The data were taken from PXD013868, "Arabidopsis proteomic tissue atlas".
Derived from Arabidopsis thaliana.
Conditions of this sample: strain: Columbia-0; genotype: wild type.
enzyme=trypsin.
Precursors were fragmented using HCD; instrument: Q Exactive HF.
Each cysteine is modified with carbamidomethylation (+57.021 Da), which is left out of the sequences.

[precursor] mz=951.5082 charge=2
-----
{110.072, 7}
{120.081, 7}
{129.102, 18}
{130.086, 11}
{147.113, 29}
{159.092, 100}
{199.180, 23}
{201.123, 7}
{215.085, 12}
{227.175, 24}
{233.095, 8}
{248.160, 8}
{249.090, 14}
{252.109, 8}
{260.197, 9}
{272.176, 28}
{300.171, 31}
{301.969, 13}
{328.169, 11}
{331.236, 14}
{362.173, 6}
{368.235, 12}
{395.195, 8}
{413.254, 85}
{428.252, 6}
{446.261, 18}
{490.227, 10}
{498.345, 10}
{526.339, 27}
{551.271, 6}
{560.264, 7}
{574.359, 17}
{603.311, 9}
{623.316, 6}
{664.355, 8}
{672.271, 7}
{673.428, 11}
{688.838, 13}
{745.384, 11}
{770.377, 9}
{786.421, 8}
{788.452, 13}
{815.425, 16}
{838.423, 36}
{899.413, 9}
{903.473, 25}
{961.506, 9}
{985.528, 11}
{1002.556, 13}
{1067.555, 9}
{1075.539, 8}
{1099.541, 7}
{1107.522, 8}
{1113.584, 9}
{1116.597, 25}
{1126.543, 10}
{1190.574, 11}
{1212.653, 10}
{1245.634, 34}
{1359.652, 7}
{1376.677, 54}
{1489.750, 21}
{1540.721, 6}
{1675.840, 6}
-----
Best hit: LLWLMENVDDVKDAIK
Est. probability: 0.99
Modified residues: none
Molecular formula: C86H140N20O26S
Monoisotopic mass: 1900.9968 Da
Intensity explained: 72%
Cleavages seen: 14 of 15
Measured neutral mass: 1901.002 Da
Peaks accounted for: 129.102 (y1-H2O+), 130.086 (y1-NH3+), 147.113 (y1+), 159.092 (immonium W), 199.180 (a2+), 227.175 (b2+), 260.197 (y2+), 272.176 (int(LW-CO)), 300.171 (int(LW)), 331.236 (y3+), 413.254 (b3+), 428.252 (y4-H2O+), 446.261 (y4+), 498.345 (a4+), 526.339 (b4+), 574.359 (y5+), 623.316 (y11++), 673.428 (y6+), 688.838 (y12++), 745.384 (y13++), 786.421 (b6+), 788.452 (y7+), 838.423 (y14++), 903.473 (y8+), 985.528 (y9-NH3+), 1002.556 (y9+), 1116.597 (y10+), 1245.634 (y11+), 1359.652 (y12-NH3+), 1376.677 (y12+), 1489.750 (y13+), 1675.840 (y14+)